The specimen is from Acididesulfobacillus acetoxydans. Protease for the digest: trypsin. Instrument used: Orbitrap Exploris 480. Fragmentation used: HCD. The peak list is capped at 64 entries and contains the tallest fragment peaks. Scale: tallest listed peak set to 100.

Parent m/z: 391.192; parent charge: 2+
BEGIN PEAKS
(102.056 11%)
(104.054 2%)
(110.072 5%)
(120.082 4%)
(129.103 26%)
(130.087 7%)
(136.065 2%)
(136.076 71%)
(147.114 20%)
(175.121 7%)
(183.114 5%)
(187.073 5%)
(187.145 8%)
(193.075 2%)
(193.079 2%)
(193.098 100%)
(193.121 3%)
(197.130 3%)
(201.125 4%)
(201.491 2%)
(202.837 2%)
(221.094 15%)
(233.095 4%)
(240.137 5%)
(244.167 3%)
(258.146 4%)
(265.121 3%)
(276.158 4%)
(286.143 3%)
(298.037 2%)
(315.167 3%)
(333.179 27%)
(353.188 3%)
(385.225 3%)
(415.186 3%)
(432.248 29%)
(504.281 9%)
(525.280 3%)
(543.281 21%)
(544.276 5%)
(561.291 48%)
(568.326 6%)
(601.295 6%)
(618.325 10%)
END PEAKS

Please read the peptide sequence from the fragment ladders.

Taking the precursor at m/z 391.192 with its charge of 2+, we get a neutral mass of 780.369 Da.

The y-ion series, read from the C-terminus, with a start of 19.018 (water plus a proton):
y1 147.114: +128.096 = K
y2 276.158: +129.044 = E
y3 333.179: +57.021 = G
y4 432.248: +99.069 = V
y5 561.291: +129.043 = E
Between the last y ion and the whole peptide (MH+): 220.09 = tentatively G + Y, order unknown

Sequence with mass gaps: <gap 220.09>EVGEK.

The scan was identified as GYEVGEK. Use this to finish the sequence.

220.09 = GY (calculated 220.085)
Calculated mass 780.365 Da; observed 780.369 Da.

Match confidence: near certain, 99%
Identified fragments:
mz,ion
193.10,a2
136.08,imm(Y)
561.29,y5
432.25,y4
333.18,y3
129.10,y1-H2O
543.28,y5-H2O
147.11,y1
221.09,b2
102.06,imm(E)
130.09,y1-NH3
187.07,GE internal
276.16,y2
258.15,y2-H2O
415.19,EVGE internal
286.14,EVG internal
315.17,y3-H2O